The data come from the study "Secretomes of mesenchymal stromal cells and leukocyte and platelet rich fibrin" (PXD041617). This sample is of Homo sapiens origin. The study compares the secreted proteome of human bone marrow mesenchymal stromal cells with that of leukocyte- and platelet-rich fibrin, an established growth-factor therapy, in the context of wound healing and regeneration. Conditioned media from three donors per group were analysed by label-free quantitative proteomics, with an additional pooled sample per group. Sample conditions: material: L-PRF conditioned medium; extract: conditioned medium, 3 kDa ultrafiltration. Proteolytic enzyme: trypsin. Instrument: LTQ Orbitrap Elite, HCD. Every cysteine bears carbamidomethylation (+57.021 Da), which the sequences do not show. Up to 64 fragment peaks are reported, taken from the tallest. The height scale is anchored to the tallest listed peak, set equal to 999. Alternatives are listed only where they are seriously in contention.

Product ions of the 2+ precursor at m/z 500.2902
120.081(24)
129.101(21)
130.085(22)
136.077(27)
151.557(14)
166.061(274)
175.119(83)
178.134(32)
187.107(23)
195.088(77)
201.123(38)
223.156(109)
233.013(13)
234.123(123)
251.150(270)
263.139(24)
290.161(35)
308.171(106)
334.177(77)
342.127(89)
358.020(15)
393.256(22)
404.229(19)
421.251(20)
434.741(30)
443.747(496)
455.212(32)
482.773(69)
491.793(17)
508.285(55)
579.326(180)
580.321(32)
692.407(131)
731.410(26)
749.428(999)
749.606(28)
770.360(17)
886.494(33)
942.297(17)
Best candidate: IHGIASFVR [very strong, 99%]
Molecular formula: C46H74N14O11
Mass error: -0.3 ppm
Source protein: Neutrophil elastase (ELANE, P08246)
Location: 212-220
Species: Homo sapiens
Residues the ladder does not order: F7-V8
Peak identities:
120.081(24) <imm F>
129.101(21) <none>
130.085(22) <none>
136.077(27) <none>
151.557(14) <none>
166.061(274) <none>
175.119(83) <y1>
178.134(32) <none>
187.107(23) <none>
195.088(77) <HG internal>
201.123(38) <none>
223.156(109) <a2>
233.013(13) <none>
234.123(123) <none>
251.150(270) <b2>
263.139(24) <none>
290.161(35) <b6 2+>
308.171(106) <b3>
334.177(77) <SFV internal>
342.127(89) <none>
358.020(15) <none>
393.256(22) <none>
404.229(19) <y3-NH3>
421.251(20) <b4>
434.741(30) <y8-H2O 2+>
443.747(496) <y8 2+>
455.212(32) <none>
482.773(69) <none>
491.793(17) <none>
508.285(55) <y4>
579.326(180) <b6>
580.321(32) <none>
692.407(131) <y6>
731.410(26) <y7-H2O>
749.428(999) <y7>
749.606(28) <none>
770.360(17) <none>
886.494(33) <y8>
942.297(17) <none>